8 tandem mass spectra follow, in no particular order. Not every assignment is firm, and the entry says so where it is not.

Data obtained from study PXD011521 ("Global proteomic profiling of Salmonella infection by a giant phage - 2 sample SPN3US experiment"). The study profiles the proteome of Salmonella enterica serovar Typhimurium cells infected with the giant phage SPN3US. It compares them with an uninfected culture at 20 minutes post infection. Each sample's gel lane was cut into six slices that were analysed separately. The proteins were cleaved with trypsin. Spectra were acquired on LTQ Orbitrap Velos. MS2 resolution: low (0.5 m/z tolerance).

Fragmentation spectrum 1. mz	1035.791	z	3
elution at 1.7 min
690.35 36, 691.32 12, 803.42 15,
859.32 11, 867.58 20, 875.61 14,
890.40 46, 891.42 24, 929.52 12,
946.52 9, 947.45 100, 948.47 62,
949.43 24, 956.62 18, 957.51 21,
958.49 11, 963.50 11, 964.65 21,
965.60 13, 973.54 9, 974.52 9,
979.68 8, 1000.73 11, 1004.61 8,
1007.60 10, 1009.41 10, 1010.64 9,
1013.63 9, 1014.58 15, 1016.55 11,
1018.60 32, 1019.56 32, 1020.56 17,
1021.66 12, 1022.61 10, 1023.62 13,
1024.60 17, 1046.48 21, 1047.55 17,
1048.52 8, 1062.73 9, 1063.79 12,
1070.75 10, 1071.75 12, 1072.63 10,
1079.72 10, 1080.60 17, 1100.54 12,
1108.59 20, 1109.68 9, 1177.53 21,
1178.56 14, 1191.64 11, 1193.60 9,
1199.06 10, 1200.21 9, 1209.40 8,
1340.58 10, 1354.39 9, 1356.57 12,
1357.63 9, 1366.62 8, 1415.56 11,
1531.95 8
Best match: GIM(diox)EGEYDHLPEQAFYM(ox)VGSIDEAVEK, 30% or GIM(diox)EGEYDH(ox)LPEQAFYMVGSIDEAVEK, 5%
The peaks do not settle the modification site.
Observed mass: 3104.351 Da
Peak annotations (first sequence): y6 (690.35), y6 isotope (691.32), y7 (803.42), b15++ (875.61), y8 (890.40), y8 isotope (891.42), y9 (947.45), y9 isotope (948.47), y10 (1046.48), y10 isotope (1047.55), b19++ (1108.59), b10 (1177.53), b10 isotope (1178.56), y11 (1193.60), y12 (1356.57), y12 isotope (1357.63), b25++ (1415.56)

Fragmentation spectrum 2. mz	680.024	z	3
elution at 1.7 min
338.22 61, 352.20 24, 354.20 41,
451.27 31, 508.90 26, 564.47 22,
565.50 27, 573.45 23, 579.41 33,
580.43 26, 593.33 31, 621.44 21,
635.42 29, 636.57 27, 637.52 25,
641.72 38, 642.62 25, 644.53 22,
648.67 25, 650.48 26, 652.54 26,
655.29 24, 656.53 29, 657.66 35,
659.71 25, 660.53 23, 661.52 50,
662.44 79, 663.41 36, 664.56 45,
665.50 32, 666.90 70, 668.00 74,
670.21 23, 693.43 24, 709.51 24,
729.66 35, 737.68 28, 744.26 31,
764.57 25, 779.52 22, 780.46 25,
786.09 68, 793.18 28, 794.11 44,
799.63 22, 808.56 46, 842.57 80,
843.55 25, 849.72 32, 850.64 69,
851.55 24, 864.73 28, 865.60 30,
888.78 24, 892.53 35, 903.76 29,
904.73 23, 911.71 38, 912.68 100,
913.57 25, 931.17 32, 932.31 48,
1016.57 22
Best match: unidentified
Observed mass: 2037.050 Da

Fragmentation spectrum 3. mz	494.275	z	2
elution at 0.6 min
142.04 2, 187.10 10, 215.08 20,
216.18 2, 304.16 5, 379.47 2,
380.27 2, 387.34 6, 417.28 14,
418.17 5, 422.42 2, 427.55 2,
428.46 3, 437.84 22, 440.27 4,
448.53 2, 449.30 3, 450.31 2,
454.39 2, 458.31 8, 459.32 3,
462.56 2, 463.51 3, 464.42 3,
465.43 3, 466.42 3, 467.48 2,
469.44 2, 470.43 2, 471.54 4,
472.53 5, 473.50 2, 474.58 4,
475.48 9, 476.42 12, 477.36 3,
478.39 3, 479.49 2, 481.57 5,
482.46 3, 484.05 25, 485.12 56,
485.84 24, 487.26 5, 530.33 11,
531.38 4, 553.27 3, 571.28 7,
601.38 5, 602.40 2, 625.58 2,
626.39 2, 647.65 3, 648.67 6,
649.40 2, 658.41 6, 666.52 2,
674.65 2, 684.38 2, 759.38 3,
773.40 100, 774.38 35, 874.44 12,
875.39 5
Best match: ITN(deam)GAIIER, 99%
Modifications: deamidation on N3; Bond coverage: 7 of 8; Observed mass: 986.535 Da
Peak annotations: a2 (187.10), b2 (215.08), y2 (304.16), y3 (417.28), y3 isotope (418.17), y8++ (437.84), b5-H2O (440.27), b5 (458.31), b5 isotope (459.32), prec-H2O++ (485.12), y4 (530.33), y4 isotope (531.38), b6-H2O (553.27), b6 (571.28), y5 (601.38), y5 isotope (602.40), y6 (658.41), b7 (684.38), y7 (773.40), y7 isotope (774.38), y8 (874.44), y8 isotope (875.39)

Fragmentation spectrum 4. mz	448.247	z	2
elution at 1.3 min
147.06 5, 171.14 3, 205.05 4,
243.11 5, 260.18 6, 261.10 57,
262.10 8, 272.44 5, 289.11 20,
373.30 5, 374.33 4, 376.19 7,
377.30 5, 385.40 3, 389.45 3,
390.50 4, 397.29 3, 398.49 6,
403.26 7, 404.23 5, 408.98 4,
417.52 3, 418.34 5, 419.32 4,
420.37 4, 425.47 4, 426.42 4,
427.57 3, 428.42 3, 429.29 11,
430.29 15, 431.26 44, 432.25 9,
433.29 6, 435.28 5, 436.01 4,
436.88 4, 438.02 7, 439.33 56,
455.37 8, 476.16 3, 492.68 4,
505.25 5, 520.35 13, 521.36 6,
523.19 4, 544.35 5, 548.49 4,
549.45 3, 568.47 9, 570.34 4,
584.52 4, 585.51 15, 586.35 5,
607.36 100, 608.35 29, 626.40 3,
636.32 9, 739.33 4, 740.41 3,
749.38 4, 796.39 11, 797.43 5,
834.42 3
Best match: (+26)-DFSFIIK, 70%
Observed mass: 894.479 Da
Peak annotations: y1 (147.06), y2 (260.18), a2 (261.10), b2 (289.11), y3 (373.30), b3 (376.19), prec-H2O++ (439.33), b4-H2O (505.25), y4 (520.35), y4 isotope (521.36), b4 (523.19), y5 (607.36), y5 isotope (608.35), b5 (636.32), b6 (749.38)

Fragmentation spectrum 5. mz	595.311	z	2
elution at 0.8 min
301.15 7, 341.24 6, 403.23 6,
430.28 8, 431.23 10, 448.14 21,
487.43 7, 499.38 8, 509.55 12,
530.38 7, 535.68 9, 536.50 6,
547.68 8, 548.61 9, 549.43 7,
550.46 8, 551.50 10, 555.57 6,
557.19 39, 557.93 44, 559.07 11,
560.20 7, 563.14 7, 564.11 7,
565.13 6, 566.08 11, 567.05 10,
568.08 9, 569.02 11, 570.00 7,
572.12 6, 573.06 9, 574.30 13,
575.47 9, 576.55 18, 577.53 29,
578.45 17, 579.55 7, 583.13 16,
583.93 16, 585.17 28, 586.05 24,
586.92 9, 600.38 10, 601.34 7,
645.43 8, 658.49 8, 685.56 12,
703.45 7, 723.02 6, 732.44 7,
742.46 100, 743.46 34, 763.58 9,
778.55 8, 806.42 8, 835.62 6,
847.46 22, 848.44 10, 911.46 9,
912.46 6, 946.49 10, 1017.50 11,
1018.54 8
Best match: FN(deam)GQPASGLGIK, 75% or FNGQ(deam)PASGLGIK, 5%
The peaks do not settle the modification site.
Observed mass: 1188.607 Da
Peak annotations (first sequence): y4 (430.28), b4-NH3 (431.23), b4 (448.14), y5 (487.43), y6 (574.30), y7 (645.43), b7 (703.45), y8 (742.46), y8 isotope (743.46)

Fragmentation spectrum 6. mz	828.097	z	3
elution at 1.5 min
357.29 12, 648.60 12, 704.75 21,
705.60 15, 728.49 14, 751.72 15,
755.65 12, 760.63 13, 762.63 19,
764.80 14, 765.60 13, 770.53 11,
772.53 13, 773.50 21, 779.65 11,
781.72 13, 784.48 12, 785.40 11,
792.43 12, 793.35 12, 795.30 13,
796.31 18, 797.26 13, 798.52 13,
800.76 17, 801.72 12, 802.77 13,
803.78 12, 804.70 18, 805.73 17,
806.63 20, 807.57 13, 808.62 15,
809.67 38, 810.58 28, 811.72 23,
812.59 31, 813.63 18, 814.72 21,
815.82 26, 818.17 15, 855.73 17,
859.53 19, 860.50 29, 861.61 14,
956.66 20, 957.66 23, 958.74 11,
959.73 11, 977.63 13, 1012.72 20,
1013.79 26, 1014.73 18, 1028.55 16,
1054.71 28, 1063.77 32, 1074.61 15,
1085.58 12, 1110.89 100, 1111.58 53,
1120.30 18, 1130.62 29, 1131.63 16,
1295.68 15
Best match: LLLDIC(cam)GGDAGPIIDVSN(deam)EATLPK, 85% or LLLDIC(cam)GGDAGPIIDVSNEATLPK as its M+1 isotope, 5%
A deamidated peptide is hard to tell from a heavier isotope of the unmodified one.
Modifications: carbamidomethylation on C6 and deamidation on N18; Bond coverage: 11 of 23; Observed mass: 2481.269 Da
Peak annotations (first sequence): y3 (357.29), b13++ (648.60), b6 (728.49), b15++ (762.63), y7 (773.50), b17++ (855.73), y8 (860.50), y8 isotope (861.61), b9 (957.66), b9 isotope (958.74), b19++ (977.63), b10 (1028.55), b21++ (1063.77), y10 (1074.61), b11 (1085.58), b22-H2O++ (1110.89), b13 (1295.68)

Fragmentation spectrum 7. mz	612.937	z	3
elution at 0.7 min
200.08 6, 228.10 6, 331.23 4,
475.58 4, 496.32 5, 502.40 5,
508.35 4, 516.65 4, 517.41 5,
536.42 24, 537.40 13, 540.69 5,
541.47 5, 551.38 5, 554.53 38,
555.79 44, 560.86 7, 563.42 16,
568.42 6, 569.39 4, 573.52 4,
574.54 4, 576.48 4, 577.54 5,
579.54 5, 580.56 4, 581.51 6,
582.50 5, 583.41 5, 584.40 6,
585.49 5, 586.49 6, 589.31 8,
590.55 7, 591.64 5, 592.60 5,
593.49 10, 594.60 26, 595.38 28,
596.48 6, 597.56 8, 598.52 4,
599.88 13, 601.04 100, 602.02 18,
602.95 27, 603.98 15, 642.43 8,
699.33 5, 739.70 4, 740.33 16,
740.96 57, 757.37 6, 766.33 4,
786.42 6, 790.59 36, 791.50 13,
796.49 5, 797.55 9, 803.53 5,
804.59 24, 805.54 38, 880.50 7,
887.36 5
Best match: FGTSN(deam)GSNPSTSYGFANK, 60% or FGTSNGSN(deam)PSTSYGFANK, 5%
The peaks do not settle the modification site.
Observed mass: 1835.789 Da
Peak annotations (first sequence): b5 (508.35), y5 or y10++ (536.42), y11++ (593.49), b13-H2O++ (642.43), y6 (699.33), y7 (786.42), y8 (887.36)

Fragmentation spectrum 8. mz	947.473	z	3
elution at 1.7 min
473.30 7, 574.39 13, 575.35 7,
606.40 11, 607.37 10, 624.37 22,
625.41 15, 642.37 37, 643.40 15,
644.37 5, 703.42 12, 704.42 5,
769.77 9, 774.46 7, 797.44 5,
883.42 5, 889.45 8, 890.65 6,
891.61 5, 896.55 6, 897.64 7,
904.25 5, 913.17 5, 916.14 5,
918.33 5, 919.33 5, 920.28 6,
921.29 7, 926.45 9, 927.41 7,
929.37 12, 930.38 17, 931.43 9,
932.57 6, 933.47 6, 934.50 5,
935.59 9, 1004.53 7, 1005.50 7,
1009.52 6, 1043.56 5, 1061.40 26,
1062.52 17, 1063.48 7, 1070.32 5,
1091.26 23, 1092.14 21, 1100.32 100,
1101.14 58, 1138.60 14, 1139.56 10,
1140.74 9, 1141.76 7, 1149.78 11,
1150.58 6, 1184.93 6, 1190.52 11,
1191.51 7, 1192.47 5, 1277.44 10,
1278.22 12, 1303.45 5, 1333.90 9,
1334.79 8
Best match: TTINLVPEN(deam)EVLNVLEGDDAETNALR, 45% or TTINLVPENEVLN(deam)VLEGDDAETNALR, 40%
The peaks do not settle the modification site.
Observed mass: 2839.397 Da
Peak annotations (first sequence): y4 (473.30), y5 (574.39), b11++ (606.40), b6-H2O (624.37), b6 (642.37), b6 isotope (643.40), y6 (703.42), y6 isotope (704.42), b14++ (769.77), y7 (774.46), y8 (889.45), y17++ (929.37), y9 (1004.53), y10 (1061.40), y10 isotope (1062.52), y20-H2O++ (1091.26), y20++ (1100.32), y21++ (1149.78), y11 (1190.52), y11 isotope (1191.51), b24++ (1277.44), b25++ (1333.90)